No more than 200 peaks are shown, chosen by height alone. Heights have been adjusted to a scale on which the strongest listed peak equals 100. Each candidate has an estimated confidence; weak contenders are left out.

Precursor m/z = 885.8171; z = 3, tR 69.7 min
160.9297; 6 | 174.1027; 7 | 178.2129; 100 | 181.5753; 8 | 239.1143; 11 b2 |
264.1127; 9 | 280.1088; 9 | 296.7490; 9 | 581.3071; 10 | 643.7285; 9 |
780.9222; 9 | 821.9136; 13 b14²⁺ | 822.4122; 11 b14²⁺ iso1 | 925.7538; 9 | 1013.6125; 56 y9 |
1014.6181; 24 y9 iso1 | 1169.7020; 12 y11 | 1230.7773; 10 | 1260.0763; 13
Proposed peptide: THLSLSHNPEQK(gg)GVPTGFILPIR
Match probability: 0.60
Alternative assignments: another sequence or form - 0.40

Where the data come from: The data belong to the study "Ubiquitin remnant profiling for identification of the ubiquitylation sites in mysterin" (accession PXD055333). The biological source of the sample is Homo sapiens. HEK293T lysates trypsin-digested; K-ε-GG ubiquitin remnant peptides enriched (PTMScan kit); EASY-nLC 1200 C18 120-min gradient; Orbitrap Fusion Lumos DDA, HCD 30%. Sample conditions: strain: HEK293T; material: cells; genotype: mysterin RING finger and RZ finger mutant (H4014N/H4509A) overexpression; extract: K-ε-GG ubiquitin remnant peptide enrichment. Protease for the digest: trypsin. The measurements used Orbitrap Fusion Lumos as the mass spectrometer and HCD for fragmentation.